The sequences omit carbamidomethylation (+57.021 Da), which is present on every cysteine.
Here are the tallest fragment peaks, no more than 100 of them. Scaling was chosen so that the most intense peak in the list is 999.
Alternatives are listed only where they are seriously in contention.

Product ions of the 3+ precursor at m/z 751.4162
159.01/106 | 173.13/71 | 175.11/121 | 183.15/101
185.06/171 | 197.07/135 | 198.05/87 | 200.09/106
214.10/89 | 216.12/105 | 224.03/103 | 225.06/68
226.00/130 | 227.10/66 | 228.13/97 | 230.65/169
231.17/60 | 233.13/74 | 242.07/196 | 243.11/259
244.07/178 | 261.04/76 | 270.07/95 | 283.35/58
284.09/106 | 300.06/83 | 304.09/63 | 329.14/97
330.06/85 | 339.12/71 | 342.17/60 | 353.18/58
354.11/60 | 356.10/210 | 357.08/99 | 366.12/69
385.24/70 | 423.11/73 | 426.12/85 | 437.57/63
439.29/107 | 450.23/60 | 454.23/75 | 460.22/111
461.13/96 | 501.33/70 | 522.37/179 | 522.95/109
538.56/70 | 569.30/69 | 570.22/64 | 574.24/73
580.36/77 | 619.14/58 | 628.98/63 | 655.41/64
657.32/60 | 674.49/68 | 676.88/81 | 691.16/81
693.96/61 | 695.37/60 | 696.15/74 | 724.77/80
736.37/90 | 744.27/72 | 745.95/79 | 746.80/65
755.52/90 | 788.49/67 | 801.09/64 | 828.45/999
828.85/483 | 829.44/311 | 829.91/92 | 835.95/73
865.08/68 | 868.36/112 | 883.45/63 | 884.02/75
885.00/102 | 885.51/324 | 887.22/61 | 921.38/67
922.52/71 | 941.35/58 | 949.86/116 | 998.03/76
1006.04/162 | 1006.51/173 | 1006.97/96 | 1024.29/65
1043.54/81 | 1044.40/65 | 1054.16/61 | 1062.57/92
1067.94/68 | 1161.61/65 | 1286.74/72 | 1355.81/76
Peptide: KLNQLPSVTLDAVLQGDRER - 99%
Theoretical neutral mass: 2251.2284 Da | Precursor mass error: -0.7 ppm | Bonds covered: 10 of 19 | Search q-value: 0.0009 | Taxon: Homo sapiens | Residues the ladder does not order: P6-S7, V8-D11, A12-D17
Marked peaks: 175.11 -> y1; 214.10 -> a2; 224.03 -> b2-H2O; 230.65 -> y3^2+; 242.07 -> b2; 304.09 -> y2; 356.10 -> b3; 460.22 -> y3; 522.37 -> y9^2+; 736.37 -> y13^2+; 828.45 -> y15^2+; 885.00 -> y16^2+; 1006.51 -> y18^2+; 1043.54 -> y9; 1044.40 -> y9 iso1; 1062.57 -> y19^2+

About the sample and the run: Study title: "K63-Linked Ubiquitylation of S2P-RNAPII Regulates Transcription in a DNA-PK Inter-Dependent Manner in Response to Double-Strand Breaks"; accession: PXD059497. Sample organism: Homo sapiens. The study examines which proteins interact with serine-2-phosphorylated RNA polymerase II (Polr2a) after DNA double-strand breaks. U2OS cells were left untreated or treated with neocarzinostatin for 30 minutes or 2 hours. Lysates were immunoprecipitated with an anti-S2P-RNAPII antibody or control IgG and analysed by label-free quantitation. Sample details: strain: U2OS; material: cell lysate immunoprecipitate; treatment: neocarzinostatin; time: 2 h; antibody: control IgG; extract: immunoprecipitation, on-bead digestion. The proteins underwent trypsin digestion. Tandem mass spectra were obtained on Orbitrap Fusion Lumos by means of HCD fragmentation. Fragment m/z values are accurate only to about 0.5.